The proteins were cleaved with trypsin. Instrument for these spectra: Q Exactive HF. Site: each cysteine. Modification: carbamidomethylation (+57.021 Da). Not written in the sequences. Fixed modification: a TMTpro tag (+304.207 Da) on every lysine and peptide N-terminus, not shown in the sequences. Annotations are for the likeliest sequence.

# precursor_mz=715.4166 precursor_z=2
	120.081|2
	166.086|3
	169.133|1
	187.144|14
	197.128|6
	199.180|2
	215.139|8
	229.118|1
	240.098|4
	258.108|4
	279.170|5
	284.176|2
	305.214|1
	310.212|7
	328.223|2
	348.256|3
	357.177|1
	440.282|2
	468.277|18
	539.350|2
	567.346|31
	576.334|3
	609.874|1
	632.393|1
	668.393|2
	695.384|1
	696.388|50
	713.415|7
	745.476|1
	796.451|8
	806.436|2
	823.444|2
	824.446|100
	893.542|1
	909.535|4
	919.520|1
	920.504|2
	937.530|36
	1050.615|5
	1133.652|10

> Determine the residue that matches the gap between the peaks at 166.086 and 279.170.
The gap is 113.084, which matches leucine or isoleucine (L/I), residue mass 113.084.

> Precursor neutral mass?
Mass (neutral) 1428.819 Da, computed as (m/z − 1.00728) × 2.

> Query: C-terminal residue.
Phenylalanine, i.e. F.

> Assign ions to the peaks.
166.086: y1 +F, 279.170: y2 +L, 468.277: b1 +Y, 567.346: b2 +V, 696.388: b3 +E, 824.446: b4 +Q, 937.530: b5 +L, 1050.615: b6 +L, 806.436: b4-H2O, 919.520: b5-H2O, 920.504: b5-NH3, 1133.652: b7-H2O, 440.282: a1, 539.350: a2, 668.393: a3, 796.451: a4, 909.535: a5, 187.144: internal LT-CO, 197.128: internal LT-H2O, 215.139: internal LT, 229.118: internal VE, 240.098: internal EQ-H2O, 258.108: internal EQ, 310.212: internal LLT-H2O, 328.223: internal LLT, 357.177: internal VEQ, 120.081: imm(F), 305.214: intact tag

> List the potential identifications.
- YVEQLLTLF (prob. 99%)

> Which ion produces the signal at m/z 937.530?
The annotation at m/z 937.530 is b5, which stands for the first 5 residues (YVEQL), charge 1+.

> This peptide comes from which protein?
Cullin-5 (Cul5, Q9JJ31), residues 340 to 348.

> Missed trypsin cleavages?
It has none.